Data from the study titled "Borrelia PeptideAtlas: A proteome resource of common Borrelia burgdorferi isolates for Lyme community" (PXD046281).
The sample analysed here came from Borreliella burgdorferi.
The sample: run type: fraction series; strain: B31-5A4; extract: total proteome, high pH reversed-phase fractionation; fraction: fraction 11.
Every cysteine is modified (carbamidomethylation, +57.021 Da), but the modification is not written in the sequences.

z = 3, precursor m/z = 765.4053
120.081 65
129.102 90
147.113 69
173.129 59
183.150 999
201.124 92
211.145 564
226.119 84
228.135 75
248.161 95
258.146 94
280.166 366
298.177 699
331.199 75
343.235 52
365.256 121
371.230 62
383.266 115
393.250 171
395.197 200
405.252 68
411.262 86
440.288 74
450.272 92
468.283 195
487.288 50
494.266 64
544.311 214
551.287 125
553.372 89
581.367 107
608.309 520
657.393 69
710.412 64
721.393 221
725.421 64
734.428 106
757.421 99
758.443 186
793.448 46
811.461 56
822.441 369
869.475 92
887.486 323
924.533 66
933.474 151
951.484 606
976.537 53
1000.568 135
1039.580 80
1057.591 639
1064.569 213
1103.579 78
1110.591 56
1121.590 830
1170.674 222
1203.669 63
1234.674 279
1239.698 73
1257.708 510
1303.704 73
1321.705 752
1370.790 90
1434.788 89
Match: (+42.01)-VLLDVT(+79.97)PLSLGIETLGGVM(+15.99)TK (secure)
PTMs: acetylation on the N-terminus, phosphorylation on T6 and oxidation on M19; Calculated monoisotopic mass: 2293.1892 Da; Error: +2.1 ppm; Backbone bonds with an ion: 14 of 20; Precursor neutral mass: 2293.194 Da; Residues the ladder does not order: V1-P7
Peak assignments: y11 at 1121.590; y13 at 1321.705; internal PLS at 298.177; y11-CH4SO at 1057.591; y9 at 951.484; y6 at 608.309; y13-CH4SO at 1257.708; y8 at 822.441; internal PLS-H2O at 280.166; y9-CH4SO at 887.486; y12 at 1234.674; y12-CH4SO at 1170.674; y7 at 721.393; y6-CH4SO at 544.311; y10 at 1064.569; y3 at 395.197; internal PLSLG at 468.283; y8-CH4SO at 758.443; y9-H2O at 933.474; y10-CH4SO at 1000.568; y5 at 551.287; internal PLSLGI at 581.367; y15-H2O++ at 757.421; y2 at 248.161; internal SLG at 258.146; y1-H2O at 129.102; y14-CH4SO at 1370.790; y14 at 1434.788; internal PLSL at 411.262; y11-H2O at 1103.579; y3-CH4SO at 331.199; internal LGG at 228.135; y13-H2O at 1303.704; y1 at 147.113; y7-CH4SO at 657.393; y4 at 494.266; internal LSLG at 371.230; y5-CH4SO at 487.288